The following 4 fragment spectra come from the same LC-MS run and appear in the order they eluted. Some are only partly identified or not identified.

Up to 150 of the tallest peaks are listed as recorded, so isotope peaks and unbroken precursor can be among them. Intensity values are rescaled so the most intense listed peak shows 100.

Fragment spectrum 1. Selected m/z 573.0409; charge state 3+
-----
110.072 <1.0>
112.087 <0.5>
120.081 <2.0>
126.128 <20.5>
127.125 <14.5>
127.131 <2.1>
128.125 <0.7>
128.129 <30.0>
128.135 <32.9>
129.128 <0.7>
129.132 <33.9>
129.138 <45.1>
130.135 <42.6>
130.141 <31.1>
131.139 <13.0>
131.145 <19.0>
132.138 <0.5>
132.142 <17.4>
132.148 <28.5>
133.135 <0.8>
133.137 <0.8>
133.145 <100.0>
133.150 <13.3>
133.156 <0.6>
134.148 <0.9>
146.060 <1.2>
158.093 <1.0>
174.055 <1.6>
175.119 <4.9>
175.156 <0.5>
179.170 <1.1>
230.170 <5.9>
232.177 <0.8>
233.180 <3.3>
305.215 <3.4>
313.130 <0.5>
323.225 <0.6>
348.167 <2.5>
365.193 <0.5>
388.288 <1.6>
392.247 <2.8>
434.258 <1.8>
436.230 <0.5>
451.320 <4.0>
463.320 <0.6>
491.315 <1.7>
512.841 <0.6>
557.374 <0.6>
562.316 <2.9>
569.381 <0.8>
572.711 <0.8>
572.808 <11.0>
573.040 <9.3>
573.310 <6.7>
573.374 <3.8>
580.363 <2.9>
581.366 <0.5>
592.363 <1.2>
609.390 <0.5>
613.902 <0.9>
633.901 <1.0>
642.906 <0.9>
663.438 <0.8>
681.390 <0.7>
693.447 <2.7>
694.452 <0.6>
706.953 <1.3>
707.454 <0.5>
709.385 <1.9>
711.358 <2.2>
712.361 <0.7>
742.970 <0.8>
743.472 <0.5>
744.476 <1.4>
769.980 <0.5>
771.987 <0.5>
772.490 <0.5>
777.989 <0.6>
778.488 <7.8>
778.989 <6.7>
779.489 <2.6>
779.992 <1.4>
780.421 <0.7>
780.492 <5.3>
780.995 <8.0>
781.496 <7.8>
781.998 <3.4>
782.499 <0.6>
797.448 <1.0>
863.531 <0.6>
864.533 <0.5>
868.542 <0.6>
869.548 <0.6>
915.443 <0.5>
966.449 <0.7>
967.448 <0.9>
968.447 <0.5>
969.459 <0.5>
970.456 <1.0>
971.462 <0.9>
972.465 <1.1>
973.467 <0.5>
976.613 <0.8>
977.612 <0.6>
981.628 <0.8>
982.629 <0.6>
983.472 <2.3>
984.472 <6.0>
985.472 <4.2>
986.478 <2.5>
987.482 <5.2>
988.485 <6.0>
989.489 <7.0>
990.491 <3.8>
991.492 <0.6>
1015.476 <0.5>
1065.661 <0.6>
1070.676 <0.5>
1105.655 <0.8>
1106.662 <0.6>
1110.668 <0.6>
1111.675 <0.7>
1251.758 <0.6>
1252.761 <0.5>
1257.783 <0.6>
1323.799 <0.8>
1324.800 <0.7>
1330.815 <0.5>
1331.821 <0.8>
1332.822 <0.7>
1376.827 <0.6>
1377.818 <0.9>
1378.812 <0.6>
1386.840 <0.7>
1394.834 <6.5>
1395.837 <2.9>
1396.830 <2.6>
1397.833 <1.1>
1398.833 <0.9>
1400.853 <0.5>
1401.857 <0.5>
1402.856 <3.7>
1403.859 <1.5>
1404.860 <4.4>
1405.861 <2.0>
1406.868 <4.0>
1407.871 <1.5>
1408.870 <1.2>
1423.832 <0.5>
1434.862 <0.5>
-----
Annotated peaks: reporter = 133.145, reporter = 129.138, reporter = 130.135, reporter = 129.132, reporter = 128.135, reporter = 130.141, reporter = 128.129, reporter = 132.148, reporter = 126.128, reporter = 131.145, reporter = 132.142, reporter = 127.125, reporter = 133.150, reporter = 131.139, parent^3 = 573.040, y1 = 451.320, parent^3 iso1 = 573.374, intact tag = 305.215, y2 = 580.363, b1 = 392.247, y3 = 693.447, reporter = 127.131, b2 = 491.315, b3 = 592.363, b6^2 = 633.901, y5^2 = 613.902, reporter = 134.148, reporter = 133.137, y6^2 = 663.438, b5^2 = 569.381, reporter = 129.128, reporter = 128.125, b4^2 = 512.841, a2 = 463.320, y3 iso1 = 694.452, reporter = 133.156, y2 iso1 = 581.366, reporter = 132.138
Candidates: {"(+304.21)-SVTK(+304.21)LEK(+304.21)": 0.90}
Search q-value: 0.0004
Taxon: Homo sapiens
Measured neutral mass: 1716.101 Da

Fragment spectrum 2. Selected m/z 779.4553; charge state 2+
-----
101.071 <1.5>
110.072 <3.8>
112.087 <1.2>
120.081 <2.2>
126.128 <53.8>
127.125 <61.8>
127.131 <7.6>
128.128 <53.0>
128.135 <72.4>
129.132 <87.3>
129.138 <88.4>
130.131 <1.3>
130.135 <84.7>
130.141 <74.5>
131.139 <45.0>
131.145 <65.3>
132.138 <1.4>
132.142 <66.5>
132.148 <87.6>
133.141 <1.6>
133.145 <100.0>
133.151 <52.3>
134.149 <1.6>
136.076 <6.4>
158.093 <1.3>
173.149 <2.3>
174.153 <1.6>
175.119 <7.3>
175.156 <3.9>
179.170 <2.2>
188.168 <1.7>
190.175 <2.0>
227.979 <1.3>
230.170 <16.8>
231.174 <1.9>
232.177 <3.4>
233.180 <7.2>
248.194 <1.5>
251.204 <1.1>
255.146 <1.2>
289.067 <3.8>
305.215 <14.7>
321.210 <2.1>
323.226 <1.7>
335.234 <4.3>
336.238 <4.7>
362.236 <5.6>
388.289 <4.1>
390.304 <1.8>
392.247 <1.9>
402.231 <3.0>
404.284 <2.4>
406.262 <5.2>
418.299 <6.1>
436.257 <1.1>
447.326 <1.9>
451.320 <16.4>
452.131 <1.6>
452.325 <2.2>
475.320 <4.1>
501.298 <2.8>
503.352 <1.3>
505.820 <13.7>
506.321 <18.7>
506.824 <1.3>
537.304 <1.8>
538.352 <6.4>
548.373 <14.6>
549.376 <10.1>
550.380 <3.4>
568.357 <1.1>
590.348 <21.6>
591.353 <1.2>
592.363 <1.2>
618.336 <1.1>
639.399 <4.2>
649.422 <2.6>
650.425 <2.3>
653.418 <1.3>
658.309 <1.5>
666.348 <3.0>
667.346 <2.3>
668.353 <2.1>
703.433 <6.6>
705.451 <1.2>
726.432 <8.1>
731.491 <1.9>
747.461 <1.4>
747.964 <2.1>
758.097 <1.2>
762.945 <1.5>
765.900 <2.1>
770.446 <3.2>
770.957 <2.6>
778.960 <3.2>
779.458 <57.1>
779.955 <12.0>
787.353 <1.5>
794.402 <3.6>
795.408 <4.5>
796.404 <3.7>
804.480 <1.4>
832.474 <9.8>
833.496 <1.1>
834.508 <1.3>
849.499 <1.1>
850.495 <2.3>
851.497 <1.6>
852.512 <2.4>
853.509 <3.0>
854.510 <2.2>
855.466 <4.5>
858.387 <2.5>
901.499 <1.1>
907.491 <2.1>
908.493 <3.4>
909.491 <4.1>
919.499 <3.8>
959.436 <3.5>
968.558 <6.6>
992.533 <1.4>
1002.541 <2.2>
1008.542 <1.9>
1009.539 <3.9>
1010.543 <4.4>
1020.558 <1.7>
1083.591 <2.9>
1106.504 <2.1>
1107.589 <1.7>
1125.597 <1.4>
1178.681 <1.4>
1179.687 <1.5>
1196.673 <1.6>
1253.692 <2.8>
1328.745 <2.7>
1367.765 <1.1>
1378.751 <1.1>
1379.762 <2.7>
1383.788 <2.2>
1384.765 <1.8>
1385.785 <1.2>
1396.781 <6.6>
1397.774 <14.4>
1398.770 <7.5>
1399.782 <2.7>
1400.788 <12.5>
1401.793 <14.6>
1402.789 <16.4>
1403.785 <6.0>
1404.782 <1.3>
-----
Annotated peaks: reporter = 133.145, reporter = 129.138, reporter = 132.148, reporter = 129.132, reporter = 130.135, reporter = 130.141, reporter = 128.135, reporter = 132.142, reporter = 131.145, reporter = 127.125, parent^2 = 779.458, reporter = 126.128, reporter = 128.128, reporter = 133.151, reporter = 131.139, b3 = 590.348, y1 = 451.320, intact tag = 305.215, parent^2 iso1 = 779.955, b5 = 832.474, y4 = 726.432, reporter = 127.131, b4 = 703.433, y6 = 968.558, y2 = 538.352, b1 = 362.236, y3 = 639.399, b2 = 475.320, b6 = 919.499, parent-18^2 = 770.446, y7 = 1083.591, b7-18 = 1002.541, y1 iso1 = 452.325, a2 = 447.326, b7 = 1020.558, b8 = 1107.589, reporter = 134.149, reporter = 133.141, y8 = 1196.673, reporter = 132.138, a5 = 804.480, reporter = 130.131, b3 iso1 = 591.353, b6-18 = 901.499
Candidates: {"(+304.21)-GLDIESTSK(+304.21)": 0.99}
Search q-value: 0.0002
Taxon: Homo sapiens
Measured neutral mass: 1556.896 Da

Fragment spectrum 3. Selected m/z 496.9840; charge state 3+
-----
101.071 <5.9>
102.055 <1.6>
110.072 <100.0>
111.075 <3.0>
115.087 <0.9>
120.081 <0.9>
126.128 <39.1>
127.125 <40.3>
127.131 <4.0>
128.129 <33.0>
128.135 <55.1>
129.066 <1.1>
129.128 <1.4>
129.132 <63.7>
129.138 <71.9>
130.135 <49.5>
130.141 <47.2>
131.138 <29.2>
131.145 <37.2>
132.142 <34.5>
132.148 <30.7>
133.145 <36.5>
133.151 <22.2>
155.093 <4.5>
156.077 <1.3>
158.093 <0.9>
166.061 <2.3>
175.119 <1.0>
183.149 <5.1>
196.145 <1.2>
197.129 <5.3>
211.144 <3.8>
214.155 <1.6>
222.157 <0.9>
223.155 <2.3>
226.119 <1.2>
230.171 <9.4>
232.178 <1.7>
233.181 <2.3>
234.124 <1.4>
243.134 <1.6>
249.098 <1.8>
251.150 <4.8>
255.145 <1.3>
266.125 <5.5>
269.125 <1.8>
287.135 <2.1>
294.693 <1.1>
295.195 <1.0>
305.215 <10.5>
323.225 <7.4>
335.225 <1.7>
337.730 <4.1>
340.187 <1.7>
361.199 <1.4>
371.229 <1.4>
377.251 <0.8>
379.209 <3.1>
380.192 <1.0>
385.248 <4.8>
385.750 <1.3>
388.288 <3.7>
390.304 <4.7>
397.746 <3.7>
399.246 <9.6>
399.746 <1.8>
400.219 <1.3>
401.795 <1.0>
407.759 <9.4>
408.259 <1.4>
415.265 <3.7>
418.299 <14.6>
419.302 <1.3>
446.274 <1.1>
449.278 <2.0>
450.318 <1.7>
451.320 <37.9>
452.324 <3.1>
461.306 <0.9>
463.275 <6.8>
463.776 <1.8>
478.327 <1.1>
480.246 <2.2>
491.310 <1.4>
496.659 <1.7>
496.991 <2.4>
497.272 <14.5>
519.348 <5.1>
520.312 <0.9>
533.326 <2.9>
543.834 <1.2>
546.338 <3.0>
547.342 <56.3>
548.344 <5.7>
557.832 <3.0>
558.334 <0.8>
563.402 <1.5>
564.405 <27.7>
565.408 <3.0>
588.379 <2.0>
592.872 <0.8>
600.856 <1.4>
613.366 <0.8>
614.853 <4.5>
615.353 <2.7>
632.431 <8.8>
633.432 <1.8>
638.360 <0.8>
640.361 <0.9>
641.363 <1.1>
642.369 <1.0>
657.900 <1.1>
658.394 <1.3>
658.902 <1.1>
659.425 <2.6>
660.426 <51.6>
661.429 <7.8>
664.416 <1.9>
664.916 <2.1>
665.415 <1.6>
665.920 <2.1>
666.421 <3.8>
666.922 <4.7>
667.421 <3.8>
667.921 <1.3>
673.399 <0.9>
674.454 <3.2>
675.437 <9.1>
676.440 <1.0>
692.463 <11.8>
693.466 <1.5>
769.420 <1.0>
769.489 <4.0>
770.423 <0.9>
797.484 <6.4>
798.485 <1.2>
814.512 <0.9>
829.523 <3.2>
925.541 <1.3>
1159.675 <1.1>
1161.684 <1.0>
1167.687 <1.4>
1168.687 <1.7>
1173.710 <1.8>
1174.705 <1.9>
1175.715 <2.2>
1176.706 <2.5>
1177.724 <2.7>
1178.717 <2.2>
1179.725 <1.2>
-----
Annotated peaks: imm H = 110.072, reporter = 129.138, reporter = 129.132, b2 = 547.342, reporter = 128.135, b3 = 660.426, reporter = 130.135, reporter = 130.141, reporter = 127.125, reporter = 126.128, y1 = 451.320, reporter = 131.145, reporter = 133.145, reporter = 132.142, reporter = 128.129, reporter = 132.148, reporter = 131.138, y2 = 564.405, reporter = 133.151, b1 = 418.299, y3 = 692.463, intact tag = 305.215, b4^2 = 399.246, y3-17 = 675.437, a3 = 632.431, b3 iso1 = 661.429, b5^2 = 463.275, b4 = 797.484, imm Q = 101.071, b2 iso1 = 548.344, internal HQ = 266.125, a2 = 519.348, internal LH = 251.150, a1 = 390.304, a4 = 769.489, reporter = 127.131, y4^2 = 415.265, y4 = 829.523, y3-18 = 674.454, y1 iso1 = 452.324, internal LHQ = 379.209, imm H iso1 = 111.075, y2 iso1 = 565.408, internal LH-28 = 223.155, b4^2 iso1 = 399.746, b5^2 iso1 = 463.776, a3 iso1 = 633.432, imm E = 102.055, internal EL = 243.134, y3 iso1 = 693.466, parent-17^3 = 491.310, reporter = 129.128, b1 iso1 = 419.302, b5 = 925.541, b4 iso1 = 798.485, y3-17 iso1 = 676.440, internal ELH = 380.192
Candidates: {"(+304.21)-LELHQLK(+304.21)": 0.50, "(+304.21)-IELHQLK(+304.21)": 0.50}
I/L variants: identical fragment masses.
Measured neutral mass: 1487.930 Da

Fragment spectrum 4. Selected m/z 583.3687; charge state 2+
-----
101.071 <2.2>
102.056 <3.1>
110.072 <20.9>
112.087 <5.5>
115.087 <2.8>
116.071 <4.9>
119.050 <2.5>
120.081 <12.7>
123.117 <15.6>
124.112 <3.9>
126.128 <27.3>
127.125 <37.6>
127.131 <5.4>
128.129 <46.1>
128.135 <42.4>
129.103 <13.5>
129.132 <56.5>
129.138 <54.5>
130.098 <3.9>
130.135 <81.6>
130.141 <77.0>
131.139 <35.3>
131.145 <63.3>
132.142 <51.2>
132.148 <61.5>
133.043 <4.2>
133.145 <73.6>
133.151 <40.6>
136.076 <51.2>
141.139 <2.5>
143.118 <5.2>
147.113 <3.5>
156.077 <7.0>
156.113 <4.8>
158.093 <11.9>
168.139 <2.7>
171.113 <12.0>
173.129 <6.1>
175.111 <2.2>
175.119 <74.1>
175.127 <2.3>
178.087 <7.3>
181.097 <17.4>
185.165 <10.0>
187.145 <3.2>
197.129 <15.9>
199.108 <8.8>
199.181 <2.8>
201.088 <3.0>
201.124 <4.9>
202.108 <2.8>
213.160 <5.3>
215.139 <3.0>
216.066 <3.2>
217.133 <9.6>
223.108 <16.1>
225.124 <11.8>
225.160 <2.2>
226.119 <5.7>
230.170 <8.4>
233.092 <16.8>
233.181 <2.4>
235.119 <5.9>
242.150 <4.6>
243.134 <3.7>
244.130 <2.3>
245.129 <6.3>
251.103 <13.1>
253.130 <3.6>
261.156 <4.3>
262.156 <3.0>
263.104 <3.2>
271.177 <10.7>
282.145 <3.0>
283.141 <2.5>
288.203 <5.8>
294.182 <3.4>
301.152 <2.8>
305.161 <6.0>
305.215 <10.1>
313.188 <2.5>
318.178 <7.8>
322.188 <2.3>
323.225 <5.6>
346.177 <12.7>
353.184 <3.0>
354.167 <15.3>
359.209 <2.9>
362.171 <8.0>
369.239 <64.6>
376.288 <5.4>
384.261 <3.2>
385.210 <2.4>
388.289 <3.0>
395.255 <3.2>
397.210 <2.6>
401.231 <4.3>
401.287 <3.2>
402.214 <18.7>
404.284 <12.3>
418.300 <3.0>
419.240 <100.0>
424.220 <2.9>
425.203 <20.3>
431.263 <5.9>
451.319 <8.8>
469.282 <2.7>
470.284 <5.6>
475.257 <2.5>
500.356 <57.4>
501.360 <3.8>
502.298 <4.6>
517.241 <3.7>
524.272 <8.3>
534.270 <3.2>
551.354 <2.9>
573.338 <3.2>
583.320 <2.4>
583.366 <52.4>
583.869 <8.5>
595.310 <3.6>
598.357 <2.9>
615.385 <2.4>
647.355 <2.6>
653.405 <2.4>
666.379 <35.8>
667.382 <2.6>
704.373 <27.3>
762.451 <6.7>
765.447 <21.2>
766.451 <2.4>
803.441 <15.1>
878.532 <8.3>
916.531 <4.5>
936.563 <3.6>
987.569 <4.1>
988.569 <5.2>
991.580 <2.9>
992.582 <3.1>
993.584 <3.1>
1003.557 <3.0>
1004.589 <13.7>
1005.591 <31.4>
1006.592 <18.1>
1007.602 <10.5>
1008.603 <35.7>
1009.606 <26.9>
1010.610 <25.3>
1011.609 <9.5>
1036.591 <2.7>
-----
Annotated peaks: reporter = 130.135, reporter = 130.141, y1 = 175.119, reporter = 133.145, reporter = 131.145, reporter = 132.148, y4 = 500.356, reporter = 129.132, reporter = 129.138, parent^2 = 583.366, reporter = 132.142, reporter = 128.129, reporter = 128.135, reporter = 133.151, reporter = 127.125, b3 = 666.379, reporter = 131.139, reporter = 126.128, b4 = 765.447, imm F = 120.081, b1 = 404.284, y1-17 = 158.093, y2-17 = 271.177, intact tag = 305.215, parent^2 iso1 = 583.869, b5 = 878.532, internal FDV = 362.171, y6 = 762.451, y2 = 288.203, imm R-17 = 112.087, a1 = 376.288, reporter = 127.131, y4 iso1 = 501.360, y3 = 401.287, y3-17 = 384.261, b2 = 551.354, y5-17 = 598.357, b3 iso1 = 667.382, internal FDVI = 475.257, b4 iso1 = 766.451, y5 = 615.385
Candidates: {"(+304.21)-VFDVIIR": 0.99}
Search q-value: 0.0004
Taxon: Homo sapiens
Measured neutral mass: 1164.723 Da

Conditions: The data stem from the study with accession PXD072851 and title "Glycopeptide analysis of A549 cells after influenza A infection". Cells lysed in strong lysis buffer, trypsin digestion, TMT labelling, glycopeptide enrichment with phenylboronic acid beads (glyco proteome), off-line pre-fractionation, nano-LC-MS/MS on Orbitrap (Q Exactive Plus / Exploris 480). Sample details: organism: Homo sapiens; influenza A virus; strain: A549; material: cells; fraction: F13. Digestion protease: trypsin. The data were collected using HCD fragmentation.